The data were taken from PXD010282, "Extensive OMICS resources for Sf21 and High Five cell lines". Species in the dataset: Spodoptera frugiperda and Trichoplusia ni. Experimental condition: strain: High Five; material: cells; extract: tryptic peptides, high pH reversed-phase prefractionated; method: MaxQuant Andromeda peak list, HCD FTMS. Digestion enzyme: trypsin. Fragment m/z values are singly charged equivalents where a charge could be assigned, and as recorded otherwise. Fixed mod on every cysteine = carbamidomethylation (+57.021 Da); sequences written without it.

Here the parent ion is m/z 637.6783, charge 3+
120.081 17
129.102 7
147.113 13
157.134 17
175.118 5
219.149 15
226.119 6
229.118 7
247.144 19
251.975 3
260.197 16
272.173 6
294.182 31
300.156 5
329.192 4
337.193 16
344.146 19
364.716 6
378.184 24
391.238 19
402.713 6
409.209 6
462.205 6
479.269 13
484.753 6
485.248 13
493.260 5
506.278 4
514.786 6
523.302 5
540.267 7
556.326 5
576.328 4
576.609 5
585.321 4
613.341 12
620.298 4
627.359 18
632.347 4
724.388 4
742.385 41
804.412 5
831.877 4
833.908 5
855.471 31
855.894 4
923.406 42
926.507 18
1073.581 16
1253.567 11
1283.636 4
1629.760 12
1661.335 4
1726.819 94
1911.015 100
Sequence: VRNDKPQFALDALNPGR
Conf.: secure
Calculated mass: 1910.0122 Da
Bonds covered: 10 of 16
Protein match: Nephrin-like (LOC113492457, A0A7E5VBP1)
Position in protein: 612-628
Precursor neutral mass: 1910.013 Da
Fragment matches:
120.081 17 b2-NH3²⁺
129.102 7 unassigned
147.113 13 unassigned
157.134 17 unassigned
175.118 5 y1
219.149 15 unassigned
226.119 6 unassigned
229.118 7 unassigned
247.144 19 unassigned
251.975 3 unassigned
260.197 16 unassigned
272.173 6 unassigned
294.182 31 unassigned
300.156 5 int(ALD)
329.192 4 y3
337.193 16 unassigned
344.146 19 unassigned
364.716 6 unassigned
378.184 24 unassigned
391.238 19 unassigned
402.713 6 unassigned
409.209 6 unassigned
462.205 6 unassigned
479.269 13 unassigned
484.753 6 b8-NH3²⁺
485.248 13 b4
493.260 5 b8²⁺
506.278 4 unassigned
514.786 6 unassigned
523.302 5 unassigned
540.267 7 unassigned
556.326 5 y5
576.328 4 b10-H2O²⁺
576.609 5 unassigned
585.321 4 b10²⁺
613.341 12 b5
620.298 4 unassigned
627.359 18 y6
632.347 4 unassigned
724.388 4 y7-H2O
742.385 41 y7
804.412 5 unassigned
831.877 4 unassigned
833.908 5 unassigned
855.471 31 y8
855.894 4 unassigned
923.406 42 unassigned
926.507 18 y9
1073.581 16 y10
1253.567 11 unassigned
1283.636 4 unassigned
1629.760 12 unassigned
1661.335 4 unassigned
1726.819 94 unassigned
1911.015 100 precursor